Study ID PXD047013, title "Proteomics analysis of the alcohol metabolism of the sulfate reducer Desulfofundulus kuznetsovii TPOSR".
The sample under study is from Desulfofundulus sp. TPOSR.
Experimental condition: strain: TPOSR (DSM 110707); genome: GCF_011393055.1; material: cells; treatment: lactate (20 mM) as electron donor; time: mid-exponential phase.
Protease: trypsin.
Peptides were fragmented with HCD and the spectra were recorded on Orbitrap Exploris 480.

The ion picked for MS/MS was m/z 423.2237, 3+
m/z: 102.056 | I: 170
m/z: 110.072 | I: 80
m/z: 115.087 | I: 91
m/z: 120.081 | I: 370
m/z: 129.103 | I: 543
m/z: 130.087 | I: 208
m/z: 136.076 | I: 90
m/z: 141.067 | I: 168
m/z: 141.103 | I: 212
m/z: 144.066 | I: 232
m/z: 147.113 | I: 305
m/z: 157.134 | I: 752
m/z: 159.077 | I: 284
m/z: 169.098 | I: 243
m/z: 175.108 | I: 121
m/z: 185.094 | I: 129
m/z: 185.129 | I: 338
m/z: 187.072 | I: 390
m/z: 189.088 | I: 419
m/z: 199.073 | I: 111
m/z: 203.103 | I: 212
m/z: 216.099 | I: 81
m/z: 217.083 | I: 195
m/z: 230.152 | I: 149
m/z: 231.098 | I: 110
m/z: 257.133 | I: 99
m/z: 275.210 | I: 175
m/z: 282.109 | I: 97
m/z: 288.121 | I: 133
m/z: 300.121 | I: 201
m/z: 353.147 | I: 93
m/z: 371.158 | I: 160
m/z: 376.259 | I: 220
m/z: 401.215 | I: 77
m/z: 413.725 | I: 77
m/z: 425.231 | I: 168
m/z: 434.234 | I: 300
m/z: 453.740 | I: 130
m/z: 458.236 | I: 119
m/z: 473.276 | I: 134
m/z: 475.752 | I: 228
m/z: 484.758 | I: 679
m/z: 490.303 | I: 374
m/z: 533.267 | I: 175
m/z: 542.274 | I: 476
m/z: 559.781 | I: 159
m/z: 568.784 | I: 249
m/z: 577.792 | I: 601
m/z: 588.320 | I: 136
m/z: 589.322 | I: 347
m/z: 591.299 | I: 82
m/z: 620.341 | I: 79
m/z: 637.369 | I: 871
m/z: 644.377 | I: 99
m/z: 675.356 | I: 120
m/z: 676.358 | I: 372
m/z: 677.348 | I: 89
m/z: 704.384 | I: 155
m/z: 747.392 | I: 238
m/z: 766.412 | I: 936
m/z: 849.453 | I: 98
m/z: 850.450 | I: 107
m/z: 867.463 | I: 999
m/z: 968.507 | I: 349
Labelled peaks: y7 = 867.46, y6 = 766.41, y5 = 637.37, a2 = 157.13, y8^2 = 484.76, y10^2 = 577.79, y1-H2O = 129.10, y9^2 = 542.27, int. N(deam)T-CO = 189.09, int. AN(deam) = 187.07, y4 = 490.30, imm(F) = 120.08, y8 = 968.51, b2 = 185.13, y1 = 147.11, y7^2 = 434.23, int. AN(deam)-CO = 159.08, y10-H2O^2 = 568.78, y8-H2O^2 = 475.75, y3 = 376.26, int. TT = 203.10, y1-NH3 = 130.09, int. N(deam)T = 217.08, y2 = 275.21, y9-H2O^2 = 533.27, imm(E) = 102.06, y7-H2O^2 = 425.23, int. TK = 230.15, y4-NH3 = 473.28, int. AN(deam)T = 288.12, int. TT-H2O = 185.09, int. TT-CO = 175.11, int. N(deam)T-H2O = 199.07, int. TE = 231.10, y7-H2O = 849.45, int. NT = 216.10, y5-NH3 = 620.34
Proposed peptide: IAN(deam)TTEFNTKK, probability 99%
Mods: deamidation on N3 | Molecular formula: C55H90N14O20 | Calculated mass: 1266.6456 Da | Error: +2.9 ppm | Explained intensity: 75% | Bond coverage: 10 of 10 | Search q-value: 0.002 | From protein: Flagellin (SAMN02745219_02768, A0A1M6K292) | Observed mass: 1266.649 Da